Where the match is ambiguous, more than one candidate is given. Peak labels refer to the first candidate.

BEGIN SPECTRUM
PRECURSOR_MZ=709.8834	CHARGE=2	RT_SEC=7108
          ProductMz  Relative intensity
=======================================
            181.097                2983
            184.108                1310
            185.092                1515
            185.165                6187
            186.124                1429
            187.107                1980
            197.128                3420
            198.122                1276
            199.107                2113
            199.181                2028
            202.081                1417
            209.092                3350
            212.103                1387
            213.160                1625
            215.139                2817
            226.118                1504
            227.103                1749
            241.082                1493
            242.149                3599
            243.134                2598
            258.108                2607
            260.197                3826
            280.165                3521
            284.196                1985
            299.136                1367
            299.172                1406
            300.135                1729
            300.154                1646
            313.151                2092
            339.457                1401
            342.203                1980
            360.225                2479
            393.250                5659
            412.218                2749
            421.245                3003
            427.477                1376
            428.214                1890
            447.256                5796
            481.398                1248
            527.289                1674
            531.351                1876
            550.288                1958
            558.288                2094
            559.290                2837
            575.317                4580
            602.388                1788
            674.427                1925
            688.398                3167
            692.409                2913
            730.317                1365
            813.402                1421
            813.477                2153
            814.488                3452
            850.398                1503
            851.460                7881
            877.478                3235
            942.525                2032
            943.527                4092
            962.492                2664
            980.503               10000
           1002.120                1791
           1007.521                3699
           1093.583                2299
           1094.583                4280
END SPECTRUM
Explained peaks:
199.107,a2
209.092,b2-H2O
227.103,b2
342.203,int. VIE
360.225,y3
421.245,b4-H2O
447.256,y4
550.288,b5-H2O
558.288,y5-NH3
575.317,y5
688.398,y6
851.460,y7
962.492,y8-H2O
980.503,y8
1093.583,y9
Best match: EPVIEYLQSNVK
Reliability: high, 99%
Modifications: none
Molecular formula: C64H103N15O21
Theoretical neutral mass: 1417.7453 Da
Explained intensity: 32%
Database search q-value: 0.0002
Measured neutral mass: 1417.752 Da
Residues whose order the peaks leave open: E1-P2, N10-K12
Probably co-isolated: LGLQEGM[Oxidation]AASAIIK, charge 2, m/z 709.39; its peaks: y2 260.197, b3 284.196, y5 531.351, y6 602.388, y9 877.478

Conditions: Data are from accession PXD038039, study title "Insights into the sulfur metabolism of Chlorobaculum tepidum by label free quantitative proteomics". The biological material was derived from Chlorobaculum tepidum TLS. Experimental condition: material: whole cell lysate; time: 20 hours post incubation. The enzyme used for digestion was trypsin. Precursors were fragmented using HCD.